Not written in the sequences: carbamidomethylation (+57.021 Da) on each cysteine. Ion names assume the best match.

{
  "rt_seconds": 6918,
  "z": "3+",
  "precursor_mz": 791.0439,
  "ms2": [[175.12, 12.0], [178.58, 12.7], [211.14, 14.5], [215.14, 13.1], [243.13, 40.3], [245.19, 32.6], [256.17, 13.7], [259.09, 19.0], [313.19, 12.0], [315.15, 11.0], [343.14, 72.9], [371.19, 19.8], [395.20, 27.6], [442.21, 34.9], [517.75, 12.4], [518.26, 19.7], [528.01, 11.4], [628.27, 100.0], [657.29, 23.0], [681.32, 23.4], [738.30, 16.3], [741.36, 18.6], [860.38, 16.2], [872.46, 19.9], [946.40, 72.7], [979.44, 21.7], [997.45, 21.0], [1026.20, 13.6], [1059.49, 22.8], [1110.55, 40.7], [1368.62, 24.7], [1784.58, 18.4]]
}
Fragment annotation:
- 245.19: y2 +LI
- 872.46: y8
- 243.13: b2 +IE
- 371.19: b3 +Q
- 518.26: b4 +F
- 681.32: b5 +Y
- 997.45: b8 +STQ
- 1110.55: b9 +I
- 1368.62: b11 +EE
- 979.44: b8-H2O
- 215.14: a2
- 343.14: int PMN
- 442.21: int PMNV
- 628.27: int PMNVAD
Shortlist:
1) IEQFYSTQIEEMPMNVADLI - very likely
Modifications: none | Formula: C105H163N23O35S2 | Mass error: -1.0 ppm | Bond coverage: 9 of 19 | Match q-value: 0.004 | Organism: Sordaria macrospora | Stretches of unproven order: I1-E2, S6-Q8, P13-D18

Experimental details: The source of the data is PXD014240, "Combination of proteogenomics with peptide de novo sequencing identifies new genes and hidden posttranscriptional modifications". Sample organism: Sordaria macrospora. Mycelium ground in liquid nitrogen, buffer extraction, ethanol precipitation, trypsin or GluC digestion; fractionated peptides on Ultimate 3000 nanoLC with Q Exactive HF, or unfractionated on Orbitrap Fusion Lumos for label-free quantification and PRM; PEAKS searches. The peptides result from digestion with trypsin.